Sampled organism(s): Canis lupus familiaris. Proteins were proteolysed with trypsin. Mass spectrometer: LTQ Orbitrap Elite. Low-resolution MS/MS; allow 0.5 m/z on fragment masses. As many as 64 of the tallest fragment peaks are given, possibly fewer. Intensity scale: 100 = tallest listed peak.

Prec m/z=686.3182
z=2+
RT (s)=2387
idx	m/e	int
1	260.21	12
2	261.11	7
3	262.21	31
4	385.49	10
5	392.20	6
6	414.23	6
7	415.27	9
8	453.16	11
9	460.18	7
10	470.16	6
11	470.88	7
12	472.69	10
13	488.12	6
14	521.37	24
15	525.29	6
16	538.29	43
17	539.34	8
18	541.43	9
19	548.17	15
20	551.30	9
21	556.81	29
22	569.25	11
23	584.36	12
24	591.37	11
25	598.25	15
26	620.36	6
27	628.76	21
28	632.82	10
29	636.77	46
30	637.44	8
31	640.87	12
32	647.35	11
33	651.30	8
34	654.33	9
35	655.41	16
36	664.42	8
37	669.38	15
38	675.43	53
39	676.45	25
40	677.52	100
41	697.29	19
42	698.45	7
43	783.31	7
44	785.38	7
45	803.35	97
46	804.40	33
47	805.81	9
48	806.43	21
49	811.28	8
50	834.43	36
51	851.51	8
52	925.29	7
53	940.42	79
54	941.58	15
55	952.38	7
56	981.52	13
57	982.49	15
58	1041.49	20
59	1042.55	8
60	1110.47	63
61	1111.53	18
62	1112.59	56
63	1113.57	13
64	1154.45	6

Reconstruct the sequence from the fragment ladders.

Given a precursor m/z of 686.3182 and a charge of 2+, the neutral mass equals 1370.622 Da.

y ladder, starting at 19.018 for water plus a proton, read from the C-terminus:
y2 262.21: +243.19 = a gap consistent with D + K/Q, or E + N, or G + W, or R + S
y4 538.29: +276.08 = a gap consistent with E + F, or E + M(+15.99), or L/I + Y
y5 675.43: +137.14 = H
y6 803.35: +127.92 = K/Q
y7 940.42: +137.07 = H
y8 1041.49: +101.07 = T
y9 1112.59: +71.10 = A
Gap from the last y ion to MH+: 259.04 = a gap consistent with C(+57.02) + V, or K/Q + M

b ladder (N-terminus first), start = proton (1.007):
b2 260.21: +259.20 = a gap consistent with C(+57.02) + V, or K/Q + M
b ion 569.25: +309.04 = an unread stretch
b ion 697.29: +128.04 = K/Q
b ion 834.43: +137.14 = H
b ion 981.52: +147.09 = F
b ion 1110.47: +128.95 = E
The last b ion falls 243.15 short of MH+ minus water, which corresponds to a gap consistent with D + K/Q, or E + N, or G + W, or R + S

So far the sequence reads <gap 259.20>ATH(K/Q)HFE<gap 243.19>, with masses in place of the unread parts.

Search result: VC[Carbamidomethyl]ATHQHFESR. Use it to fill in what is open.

259.20 = VC[Carbamidomethyl] (calculated 259.099)
243.19 = SR (calculated 243.133)
Its calculated mass is 1370.615 Da, and the precursor gives 1370.622.

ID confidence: 99%
Assigned peaks: b2 260.21; y2 262.21; b4-H2O 414.23; y7 2+ 470.88; y8 2+ 521.37; y4 538.29; y4 iso1 539.34; b5-H2O 551.30; y9 2+ 556.81; b5 569.25; y10 2+ 636.77; y5 675.43; y5 iso1 676.45; p-H2O 2+ 677.52; b6 697.29; b6 iso1 698.45; y6-H2O 785.38; y6 803.35; y6 iso1 804.40; a7 806.43; b7 834.43; y7 940.42; y7 iso1 941.58; b8 981.52; y8 1041.49; y8 iso1 1042.55; b9 1110.47; b9 iso1 1111.53; y9 1112.59; y9 iso1 1113.57